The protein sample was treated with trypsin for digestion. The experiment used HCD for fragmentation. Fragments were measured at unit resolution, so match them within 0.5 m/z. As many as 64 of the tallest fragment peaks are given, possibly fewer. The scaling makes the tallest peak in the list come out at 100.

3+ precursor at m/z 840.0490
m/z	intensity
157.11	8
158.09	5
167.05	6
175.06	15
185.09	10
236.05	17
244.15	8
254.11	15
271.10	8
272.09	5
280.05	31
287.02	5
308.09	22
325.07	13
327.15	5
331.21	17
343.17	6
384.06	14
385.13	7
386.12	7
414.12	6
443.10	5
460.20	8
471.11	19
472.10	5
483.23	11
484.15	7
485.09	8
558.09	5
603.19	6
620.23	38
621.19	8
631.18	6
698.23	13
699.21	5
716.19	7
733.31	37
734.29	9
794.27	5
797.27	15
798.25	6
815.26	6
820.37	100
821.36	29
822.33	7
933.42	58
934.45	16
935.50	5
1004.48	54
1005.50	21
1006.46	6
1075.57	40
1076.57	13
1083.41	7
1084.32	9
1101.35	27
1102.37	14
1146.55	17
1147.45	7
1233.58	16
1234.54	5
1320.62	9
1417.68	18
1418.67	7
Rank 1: C[Carbamidomethyl]FYSGTVNGDPSSAAALSLC[Carbamidomethyl]EGVR
Match confidence: confident, 99%
Modified residues: carbamidomethylation on C1 and carbamidomethylation on C20; Elemental formula: C105H164N30O38S2; Theoretical neutral mass: 2517.1264 Da; Precursor mass error: -0.5 ppm; Explained intensity: 81%; Backbone bonds with an ion: 18 of 23; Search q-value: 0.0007; Observed mass: 2517.125 Da
Annotated peaks:
157.11 y1-H2O+
175.06 y1+
236.05 b3++
280.05 a2+
308.09 b2+
331.21 y3+
460.20 y4+
471.11 b3+
472.10 b3+ iso1
558.09 b4+
603.19 y5-NH3+
620.23 y5+
621.19 y5+ iso1
698.23 b6-H2O+
699.21 b6-H2O+ iso1
716.19 b6+
733.31 y6+
734.29 y6+ iso1
797.27 b7-H2O+
798.25 b7-H2O+ iso1
815.26 b7+
820.37 y7+
821.36 y7+ iso1
933.42 y8+
934.45 y8+ iso1
1004.48 y9+
1005.50 y9+ iso1
1075.57 y10+
1076.57 y10+ iso1
1083.41 b10-H2O+
1084.32 b10-NH3+
1101.35 b10+
1102.37 b10+ iso1
1146.55 y11+
1147.45 y11+ iso1
1233.58 y12+
1234.54 y12+ iso1
1320.62 y13+
1417.68 y14+
1418.67 y14+ iso1